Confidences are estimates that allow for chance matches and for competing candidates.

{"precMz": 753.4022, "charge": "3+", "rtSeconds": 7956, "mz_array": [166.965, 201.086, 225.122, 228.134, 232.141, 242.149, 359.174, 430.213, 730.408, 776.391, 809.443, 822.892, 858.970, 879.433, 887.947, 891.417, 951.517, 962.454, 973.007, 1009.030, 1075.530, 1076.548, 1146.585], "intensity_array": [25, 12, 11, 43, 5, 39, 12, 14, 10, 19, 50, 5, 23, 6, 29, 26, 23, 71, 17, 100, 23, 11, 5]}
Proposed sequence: LQDGQVSAPVRTEFGYHLIK (0.90)
Modified residues: none | Formula: C102H160N28O30 | Theoretical neutral mass: 2257.1855 Da | Mass error: -0.3 ppm | Share of listed intensity explained: 44% | Cleavages seen: 5 of 19 | Protein: Periplasmic chaperone PpiD (PP_2304, Q88KI6) | Location: 339-358 | Protein's organism: Pseudomonas putida
Identified fragments:
y18²⁺: 1009.030
y14²⁺: 809.443
b2: 242.149
y17²⁺: 951.517
y15²⁺: 858.970
b2-NH3: 225.122
y12²⁺: 730.408
Likely co-fragmented peptide: LNMAIADGSVSVDGR, charge 2, m/z 752.87; its peaks: b2 228.134, y2 232.141, b3 359.174, b4 430.213, y8 776.391, y9 891.417, y10 962.454

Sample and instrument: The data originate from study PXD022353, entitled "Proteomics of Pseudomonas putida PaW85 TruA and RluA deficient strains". Sample from Pseudomonas putida KT2440. Peptides were produced with trypsin as the protease. Which instrument? LTQ Orbitrap XL.